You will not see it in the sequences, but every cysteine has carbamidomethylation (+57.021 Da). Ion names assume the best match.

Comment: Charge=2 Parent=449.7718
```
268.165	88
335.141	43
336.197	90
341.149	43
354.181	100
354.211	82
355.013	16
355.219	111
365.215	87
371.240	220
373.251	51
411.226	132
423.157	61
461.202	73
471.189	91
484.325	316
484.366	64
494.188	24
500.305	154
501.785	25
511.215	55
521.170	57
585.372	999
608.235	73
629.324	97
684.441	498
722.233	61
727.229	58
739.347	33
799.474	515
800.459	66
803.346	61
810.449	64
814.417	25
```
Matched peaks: 371.24 = y3 +PVR; 484.33 = y4 +L; 585.37 = y5 +T; 684.44 = y6 +V; 799.47 = y7 +D; 354.21 = y3-NH3
First choice: VDVTLPVR
Estimated probability: 99%
Close rivals: -
Elemental formula: C40H71N11O12 | Calculated monoisotopic mass: 897.5284 Da | Precursor mass error: +0.8 ppm | Bond coverage: 5 of 7 | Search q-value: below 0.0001 | Precursor neutral mass: 897.529 Da | Order taken from the database: P6-R8

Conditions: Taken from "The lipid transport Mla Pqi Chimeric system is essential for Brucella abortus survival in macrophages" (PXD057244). The sample originates from Brucella abortus. Sample conditions: material: cell lysate; extract: Strep-tag affinity pull-down of MpcA (MagStrep XT beads). Enzymatic digestion was performed using trypsin. Run on timsTOF Pro.